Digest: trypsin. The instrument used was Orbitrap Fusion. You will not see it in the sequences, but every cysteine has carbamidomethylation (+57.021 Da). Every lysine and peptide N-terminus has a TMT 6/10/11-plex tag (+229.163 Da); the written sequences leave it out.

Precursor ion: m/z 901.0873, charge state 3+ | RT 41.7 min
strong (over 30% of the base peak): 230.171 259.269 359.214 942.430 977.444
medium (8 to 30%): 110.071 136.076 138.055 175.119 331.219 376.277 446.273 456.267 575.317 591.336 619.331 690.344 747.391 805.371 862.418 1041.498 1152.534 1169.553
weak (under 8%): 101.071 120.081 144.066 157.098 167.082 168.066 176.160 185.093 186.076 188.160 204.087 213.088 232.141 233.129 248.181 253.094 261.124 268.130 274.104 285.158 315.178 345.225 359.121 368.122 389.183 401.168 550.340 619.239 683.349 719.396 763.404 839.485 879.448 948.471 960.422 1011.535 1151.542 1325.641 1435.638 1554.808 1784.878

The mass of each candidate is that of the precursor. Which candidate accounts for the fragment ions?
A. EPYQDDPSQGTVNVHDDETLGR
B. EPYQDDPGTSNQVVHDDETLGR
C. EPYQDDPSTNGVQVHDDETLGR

Answer: C
Per candidate, the matched b and y ions number 15 for A, 15 for B and 17 for C.

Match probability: 0.99
Fragment assignments: 101.071 is imm(Q); 110.071 is imm(H); 136.076 is imm(Y); 157.098 is int(GV); 167.082 is int(PS-H2O); 175.119 is y1; 185.093 is int(PS); 213.088 is int(DP); 230.171 is cleaved tag; 232.141 is y2; 233.129 is int(PY-CO); 253.094 is int(HD); 261.124 is int(PY); 285.158 is int(GVQ); 331.219 is a1; 345.225 is y3; 359.121 is int(QDD); 359.214 is b1; 368.122 is int(HDD); 389.183 is int(PYQ); 401.168 is int(DPST); 446.273 is y4; 456.267 is b2; 575.317 is y5; 591.336 is a3; 619.239 is int(PYQDD); 619.331 is b3; 690.344 is y6; 719.396 is a4; 747.391 is b4; 805.371 is y7; 862.418 is b5; 942.430 is y8; 960.422 is b6-NH3; 977.444 is b6; 1041.498 is y9; 1151.542 is y10-H2O; 1152.534 is y10-NH3; 1169.553 is y10; 1325.641 is y12